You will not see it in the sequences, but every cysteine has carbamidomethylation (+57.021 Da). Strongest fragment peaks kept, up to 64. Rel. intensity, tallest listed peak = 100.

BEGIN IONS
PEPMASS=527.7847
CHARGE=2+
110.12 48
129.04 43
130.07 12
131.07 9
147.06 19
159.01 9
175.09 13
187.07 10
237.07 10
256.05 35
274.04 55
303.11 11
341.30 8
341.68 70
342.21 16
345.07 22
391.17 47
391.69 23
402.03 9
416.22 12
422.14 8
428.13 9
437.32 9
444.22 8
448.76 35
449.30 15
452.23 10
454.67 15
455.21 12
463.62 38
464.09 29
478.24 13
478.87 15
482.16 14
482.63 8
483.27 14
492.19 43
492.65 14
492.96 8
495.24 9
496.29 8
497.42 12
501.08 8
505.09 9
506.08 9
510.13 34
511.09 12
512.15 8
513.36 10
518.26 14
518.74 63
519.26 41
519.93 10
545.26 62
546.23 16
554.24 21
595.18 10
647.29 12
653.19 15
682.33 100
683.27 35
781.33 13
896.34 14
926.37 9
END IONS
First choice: ASDVHE(me)VRK
ID confidence: 0.75
Alternatives: ASDVHEVR(me)K (0.10); something else (0.15)
The doubt is over which residue is modified.
Protein: Pyruvate kinase PKM (PKM, P14618)
Protein's organism: Homo sapiens
Marked peaks (first sequence): {"imm H": 110.12, "y1-H2O": 129.04, "y1": 147.06, "b2": 159.01, "b3-H2O": 256.05, "b3": 274.04, "y2": 303.11, "y5++": 341.68, "y6++": 391.17, "y7++": 448.76, "a5": 482.16, "y8++ or b5-H2O": 492.19, "b5": 510.13, "b5 13C": 511.09, "prec-H2O++": 518.74, "y4": 545.26, "y4 13C": 546.23, "b6": 653.19, "y5": 682.33, "y5 13C": 683.27, "y6": 781.33, "y7": 896.34}

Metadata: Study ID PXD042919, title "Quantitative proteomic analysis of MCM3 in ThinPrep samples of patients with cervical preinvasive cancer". This sample is of Homo sapiens origin. Recorded for this sample: material: cervical cytology cells (ThinPrep liquid-based sample); method: Orbitrap Fusion Lumos, DDA. Digestion: trypsin. Fragment masses are of low resolution, good to about 0.5 m/z.